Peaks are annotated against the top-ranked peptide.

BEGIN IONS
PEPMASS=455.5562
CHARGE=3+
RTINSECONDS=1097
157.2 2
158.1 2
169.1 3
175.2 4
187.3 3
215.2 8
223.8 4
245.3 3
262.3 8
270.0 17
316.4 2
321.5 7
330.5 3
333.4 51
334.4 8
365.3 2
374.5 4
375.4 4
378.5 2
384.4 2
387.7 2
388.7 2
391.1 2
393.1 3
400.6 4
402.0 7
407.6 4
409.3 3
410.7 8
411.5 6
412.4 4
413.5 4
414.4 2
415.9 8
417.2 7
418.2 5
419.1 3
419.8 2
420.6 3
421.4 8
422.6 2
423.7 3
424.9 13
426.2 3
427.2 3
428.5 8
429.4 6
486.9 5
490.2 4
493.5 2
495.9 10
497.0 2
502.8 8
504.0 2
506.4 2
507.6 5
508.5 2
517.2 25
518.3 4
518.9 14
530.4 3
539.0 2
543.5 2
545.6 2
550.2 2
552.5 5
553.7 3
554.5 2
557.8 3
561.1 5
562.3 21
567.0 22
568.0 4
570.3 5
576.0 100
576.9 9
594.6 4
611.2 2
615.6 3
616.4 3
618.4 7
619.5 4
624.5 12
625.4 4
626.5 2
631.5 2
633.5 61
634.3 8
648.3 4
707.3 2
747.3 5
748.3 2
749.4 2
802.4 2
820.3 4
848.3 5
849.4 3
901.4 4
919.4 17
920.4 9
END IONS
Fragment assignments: y1 +R at 175.2, y2 +S at 262.3, y3 +A at 333.4, y9^2 at 495.9, y10^2 +C[+57.0215] at 576.0, y11^2 +D at 633.5, b2 +VD at 215.2, b4 +C[+57.0215]D at 490.2, b7 +KET at 848.3, b7^2 at 424.9, b8 +A at 919.4, y10-18^2 at 567.0, y11-18^2 at 624.5, b7-18^2 at 415.9, b9^2 or y5 at 517.2, b7 isotope at 849.4, b8 isotope at 920.4
Leading candidate: VDC[+57.0215]DKETAIASR (secure, 99%)
Mods: carbamidomethylation on C3; Explained intensity: 50%; Backbone bonds with an ion: 9 of 11; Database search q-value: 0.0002; From protein: Endoplasmic reticulum protein 44, isoform A (ERp44, Q95TL8); Location: 94-105; Neutral mass: 1363.647 Da

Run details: The sample comes from Drosophila melanogaster. Recorded for this sample: material: whole larvae; genotype: act-Gal4, Gal80ts > UAS-Ihog-RFP; treatment: RFP-Trap pull-down of Ihog-RFP; time: 18 h transgene expression; extract: RFP-Trap immunoprecipitate. Digestion was done with trypsin. Instrument = LTQ Orbitrap Velos; fragmentation = CID. The fragment scans are low resolution (about ±0.5 m/z).